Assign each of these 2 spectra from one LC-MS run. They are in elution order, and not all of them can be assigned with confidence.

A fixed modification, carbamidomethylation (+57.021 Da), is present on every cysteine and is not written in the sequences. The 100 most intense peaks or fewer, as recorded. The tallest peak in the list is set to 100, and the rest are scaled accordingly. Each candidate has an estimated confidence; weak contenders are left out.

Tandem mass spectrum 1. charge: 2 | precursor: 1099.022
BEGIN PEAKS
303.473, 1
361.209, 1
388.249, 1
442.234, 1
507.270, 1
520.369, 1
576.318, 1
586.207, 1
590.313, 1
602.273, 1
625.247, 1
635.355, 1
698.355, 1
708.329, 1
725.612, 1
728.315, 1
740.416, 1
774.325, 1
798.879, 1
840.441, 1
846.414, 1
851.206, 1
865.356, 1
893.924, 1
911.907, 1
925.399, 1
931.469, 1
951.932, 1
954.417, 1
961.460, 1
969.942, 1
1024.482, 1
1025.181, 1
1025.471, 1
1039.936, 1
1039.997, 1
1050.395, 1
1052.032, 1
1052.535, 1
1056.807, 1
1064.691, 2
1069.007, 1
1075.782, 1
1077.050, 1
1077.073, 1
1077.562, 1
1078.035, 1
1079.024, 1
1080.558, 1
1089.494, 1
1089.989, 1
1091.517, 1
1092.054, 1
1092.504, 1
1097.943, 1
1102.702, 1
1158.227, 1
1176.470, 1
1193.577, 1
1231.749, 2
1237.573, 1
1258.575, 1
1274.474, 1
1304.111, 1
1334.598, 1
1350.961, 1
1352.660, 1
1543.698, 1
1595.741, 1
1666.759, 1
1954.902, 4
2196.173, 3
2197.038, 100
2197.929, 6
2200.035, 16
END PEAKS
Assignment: IEPFDENYTKNPNQGGFAR
Estimated probability: 0.60
Fragment matches:
  507.270 y5
  846.414 y8 +PNQ
  1352.660 y12
  1595.741 y14 +EN
  1954.902 y17 +PFD
  602.273 b5
  1237.573 b10
  1334.598 b11-NH3
  2197.038 precursor

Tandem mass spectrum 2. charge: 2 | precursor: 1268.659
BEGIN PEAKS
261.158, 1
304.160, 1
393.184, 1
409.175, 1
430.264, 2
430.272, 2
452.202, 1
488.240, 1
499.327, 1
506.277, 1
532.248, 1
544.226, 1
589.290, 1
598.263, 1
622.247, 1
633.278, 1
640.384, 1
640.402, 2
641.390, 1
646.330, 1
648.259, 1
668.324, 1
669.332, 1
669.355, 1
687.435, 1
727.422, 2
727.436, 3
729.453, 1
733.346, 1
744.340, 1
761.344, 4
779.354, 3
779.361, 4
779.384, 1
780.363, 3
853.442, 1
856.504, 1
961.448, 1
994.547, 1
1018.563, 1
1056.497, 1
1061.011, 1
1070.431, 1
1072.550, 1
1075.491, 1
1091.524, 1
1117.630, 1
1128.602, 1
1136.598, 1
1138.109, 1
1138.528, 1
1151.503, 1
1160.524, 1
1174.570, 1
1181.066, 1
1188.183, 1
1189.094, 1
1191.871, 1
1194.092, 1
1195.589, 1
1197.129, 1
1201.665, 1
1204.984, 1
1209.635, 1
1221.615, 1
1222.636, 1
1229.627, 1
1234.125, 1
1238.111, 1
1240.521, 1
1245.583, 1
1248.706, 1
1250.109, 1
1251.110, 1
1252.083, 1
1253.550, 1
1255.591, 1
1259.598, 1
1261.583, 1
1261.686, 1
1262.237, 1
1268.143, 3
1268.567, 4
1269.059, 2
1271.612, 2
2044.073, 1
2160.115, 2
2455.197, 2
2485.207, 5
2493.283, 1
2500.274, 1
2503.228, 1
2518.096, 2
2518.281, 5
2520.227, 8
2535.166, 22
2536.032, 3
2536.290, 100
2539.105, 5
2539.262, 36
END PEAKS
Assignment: YTIDGTQPTINSQVYQSPIPVSK
Estimated probability: 0.90
Intensity explained: 46% | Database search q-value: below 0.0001 | Order taken from the database: Y1-T2, I3-D4, G5-Q7, P8-Q13, Y15-Q16, P18-I19, P20-K23
Fragment matches:
  430.264 y4
  640.402 y6 +PI
  727.436 y7 +S
  1018.563 y9 +YQ
  1117.630 y10 +V
  2044.073 y19
  1136.598 y21²⁺ +ID
  779.354 b7
  532.248 b5-H2O
  633.278 b6-H2O
  761.344 b7-H2O
  1072.550 b10-H2O
  2536.290 precursor
  780.363 b7 iso1

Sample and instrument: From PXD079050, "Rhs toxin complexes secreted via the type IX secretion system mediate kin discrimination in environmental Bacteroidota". The biological source of the sample is Chryseobacterium nematophagum. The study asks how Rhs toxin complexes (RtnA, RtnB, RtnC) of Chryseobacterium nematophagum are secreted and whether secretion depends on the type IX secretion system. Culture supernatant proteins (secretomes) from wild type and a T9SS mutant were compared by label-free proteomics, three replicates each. Conditions of this sample: material: culture supernatant (secreted proteins); time: overnight culture; extract: TCA precipitation. Digestion protease: trypsin. Measurements were performed with timsTOF HT as the instrument.